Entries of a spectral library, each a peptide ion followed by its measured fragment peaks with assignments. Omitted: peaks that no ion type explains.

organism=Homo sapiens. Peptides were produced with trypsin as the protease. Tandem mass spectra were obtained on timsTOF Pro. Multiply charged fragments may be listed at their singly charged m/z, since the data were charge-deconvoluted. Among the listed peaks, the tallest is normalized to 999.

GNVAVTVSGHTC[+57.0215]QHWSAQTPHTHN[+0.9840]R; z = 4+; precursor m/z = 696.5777
271.138 142 b3
342.175 245 b4
424.215 117 b5-NH3
528.252 58 y4
542.294 53 b6
575.273 84 y10(2+)
762.367 179 y6
809.377 68 b15-NH3(2+)
814.720 79 y21(3+)
863.417 50 y7
872.374 53 y14-NH3(2+)
1062.530 50 y9
1472.700 78 y12
1861.810 96 y15
1998.886 101 y16
2037.875 106 y17-H2O
2055.923 190 y17
2242.014 573 y19
2343.065 999 y20
2513.167 724 y22
2612.233 270 y23
2783.288 272 parent
Chance of being right: 95%